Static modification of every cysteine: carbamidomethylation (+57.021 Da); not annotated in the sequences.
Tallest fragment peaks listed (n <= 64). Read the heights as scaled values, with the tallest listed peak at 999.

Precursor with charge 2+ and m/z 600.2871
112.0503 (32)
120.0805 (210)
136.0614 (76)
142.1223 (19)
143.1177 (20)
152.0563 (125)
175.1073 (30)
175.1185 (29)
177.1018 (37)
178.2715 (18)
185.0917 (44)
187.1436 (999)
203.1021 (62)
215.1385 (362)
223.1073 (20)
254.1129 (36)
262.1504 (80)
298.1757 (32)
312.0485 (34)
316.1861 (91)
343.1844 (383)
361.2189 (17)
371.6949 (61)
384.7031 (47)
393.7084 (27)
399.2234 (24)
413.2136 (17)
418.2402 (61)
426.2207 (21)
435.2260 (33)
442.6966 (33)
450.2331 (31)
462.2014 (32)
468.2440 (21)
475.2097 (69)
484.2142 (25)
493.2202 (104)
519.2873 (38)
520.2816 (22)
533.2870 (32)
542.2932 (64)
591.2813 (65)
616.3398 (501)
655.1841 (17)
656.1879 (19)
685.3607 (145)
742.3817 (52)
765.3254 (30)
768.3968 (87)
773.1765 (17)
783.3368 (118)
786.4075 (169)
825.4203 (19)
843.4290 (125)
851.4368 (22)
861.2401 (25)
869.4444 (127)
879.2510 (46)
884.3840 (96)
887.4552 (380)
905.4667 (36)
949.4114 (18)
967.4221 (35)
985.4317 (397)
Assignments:
187.1436  a2
616.3398  y6
985.4317  y9
343.1844  y7-H3PO4++
887.4552  y9-H3PO4
215.1385  b2
786.4075  y8-H3PO4
685.3607  y7-H3PO4
783.3368  y7
493.2202  y9++
884.3840  y8
316.1861  b3
262.1504  y2
591.2813  prec-H2O++
203.1021  int. TT
418.2402  y4
185.0917  int. TT-H2O
519.2873  y5
967.4221  y9-H2O
442.6966  y8++
298.1757  b3-H2O
175.1073  int. TT-CO
765.3254  y7-H2O
175.1185  y1
393.7084  y8-H3PO4++
484.2142  y9-H2O++
399.2234  b4-H2O
520.2816  y5 iso1
361.2189  y3
Putative peptide: TITTS[Phospho]PTGVSR
How sure: very strong, 99%
PTMs: phosphorylation on S5
Chemical formula: C46H83N14O21P
Calculated mass: 1198.5595 Da
Precursor error: +0.1 ppm
Intensity explained: 73%
Cleavages seen: 9 of 10
Precursor neutral mass: 1198.560 Da
Order not fixed by the main ion series: T1-I2

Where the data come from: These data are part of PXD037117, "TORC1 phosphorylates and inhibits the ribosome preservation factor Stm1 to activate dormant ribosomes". Organisms in this study: Saccharomyces cerevisiae and Homo sapiens. What were the spectra measured on? Orbitrap Fusion Lumos.